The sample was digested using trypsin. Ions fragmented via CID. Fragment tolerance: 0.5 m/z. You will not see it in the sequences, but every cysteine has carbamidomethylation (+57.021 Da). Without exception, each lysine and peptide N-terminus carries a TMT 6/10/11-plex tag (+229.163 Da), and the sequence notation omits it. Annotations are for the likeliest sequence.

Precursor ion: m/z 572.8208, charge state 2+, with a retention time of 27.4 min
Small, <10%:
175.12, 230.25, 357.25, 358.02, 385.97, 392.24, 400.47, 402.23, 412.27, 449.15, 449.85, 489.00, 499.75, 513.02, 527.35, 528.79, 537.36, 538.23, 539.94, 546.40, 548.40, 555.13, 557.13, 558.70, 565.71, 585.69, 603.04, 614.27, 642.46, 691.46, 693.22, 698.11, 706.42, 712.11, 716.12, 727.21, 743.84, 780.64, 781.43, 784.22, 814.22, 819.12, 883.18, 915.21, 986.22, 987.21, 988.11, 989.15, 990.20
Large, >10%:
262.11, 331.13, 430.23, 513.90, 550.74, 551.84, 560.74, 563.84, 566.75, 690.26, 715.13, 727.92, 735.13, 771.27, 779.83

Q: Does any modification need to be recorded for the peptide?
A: No.

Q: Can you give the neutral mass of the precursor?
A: 1143.627 Da [(m/z − 1.00728) × 2].

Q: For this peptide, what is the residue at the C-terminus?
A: That is arginine (R).

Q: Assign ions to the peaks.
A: [(175.12, "y1 +R"), (262.11, "y2 +S"), (715.13, "y6"), (814.22, "y7 +V"), (331.13, "b1 +T"), (430.23, "b2 +V"), (527.35, "b3 +P"), (784.22, "b5 +PC"), (412.27, "b2-H2O"), (402.23, "a2"), (563.84, "precursor-H2O++"), (716.12, "y6 iso1")]

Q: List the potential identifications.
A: TVPPCVSR - fairly high, 95%

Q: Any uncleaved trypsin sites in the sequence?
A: Zero missed sites.